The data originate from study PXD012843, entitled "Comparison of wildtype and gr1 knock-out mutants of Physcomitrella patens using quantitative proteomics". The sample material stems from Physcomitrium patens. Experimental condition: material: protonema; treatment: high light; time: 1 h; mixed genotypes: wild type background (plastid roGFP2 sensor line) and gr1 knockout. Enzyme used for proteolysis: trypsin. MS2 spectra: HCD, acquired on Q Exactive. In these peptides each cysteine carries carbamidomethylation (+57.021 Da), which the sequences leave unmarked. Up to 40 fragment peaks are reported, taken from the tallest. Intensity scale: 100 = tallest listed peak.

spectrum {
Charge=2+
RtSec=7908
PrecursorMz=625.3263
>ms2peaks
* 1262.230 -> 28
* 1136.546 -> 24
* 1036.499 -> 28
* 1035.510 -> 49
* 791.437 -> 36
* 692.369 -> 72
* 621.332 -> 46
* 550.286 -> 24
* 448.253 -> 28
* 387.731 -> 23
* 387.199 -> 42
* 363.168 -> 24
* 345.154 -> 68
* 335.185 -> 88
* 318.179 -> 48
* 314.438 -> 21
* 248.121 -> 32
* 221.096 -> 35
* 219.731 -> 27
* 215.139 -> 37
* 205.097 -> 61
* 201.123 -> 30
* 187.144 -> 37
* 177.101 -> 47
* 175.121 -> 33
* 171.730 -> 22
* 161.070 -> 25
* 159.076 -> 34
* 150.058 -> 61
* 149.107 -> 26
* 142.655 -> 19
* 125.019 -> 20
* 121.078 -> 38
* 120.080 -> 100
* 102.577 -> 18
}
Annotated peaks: {"y1": 175.121, "y5": 621.332, "y6": 692.369, "y7": 791.437, "y9": 1035.510, "y10": 1136.546, "b2": 215.139, "a2": 187.144, "Imm-F": 120.080}
Best candidate: LTDEVAAEVFR
Estimated probability: 0.99
PTMs: none | Precursor mass error: +2.4 ppm | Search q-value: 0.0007 | Source protein: Uncharacterized protein (LOC112294825, A0A2K1J2Y7) | Observed mass: 1248.638 Da | Stretches of unproven order: D3-E4, A7-F10